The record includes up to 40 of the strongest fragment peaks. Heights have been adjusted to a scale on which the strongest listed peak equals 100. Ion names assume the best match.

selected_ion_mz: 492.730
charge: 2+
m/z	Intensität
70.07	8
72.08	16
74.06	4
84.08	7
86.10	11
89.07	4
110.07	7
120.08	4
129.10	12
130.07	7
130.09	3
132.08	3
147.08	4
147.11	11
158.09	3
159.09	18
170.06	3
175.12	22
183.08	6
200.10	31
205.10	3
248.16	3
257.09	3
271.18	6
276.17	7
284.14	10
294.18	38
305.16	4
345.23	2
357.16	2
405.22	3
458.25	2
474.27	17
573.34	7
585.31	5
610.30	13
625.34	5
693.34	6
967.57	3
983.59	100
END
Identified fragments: imm W 159.09, y(5) 610.30, y(2) 284.14, imm P 70.07, imm H 110.07, y(6)-18 693.34, imm T 74.06, y(1) 147.08, b(3)-18 357.16
Peptide call: WSTPTQHQ [high]
PTMs: none; Intensity explained: 17%; Protein's organism: Streptomyces rimosus

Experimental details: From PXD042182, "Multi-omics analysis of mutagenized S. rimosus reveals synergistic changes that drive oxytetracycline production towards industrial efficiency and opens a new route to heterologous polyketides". This sample is of Streptomyces rimosus subsp. rimosus origin. The sample: material: cells. Digested with trypsin. Spectra from Q Exactive HF. Charge deconvolution was applied to those fragments whose charge was readable.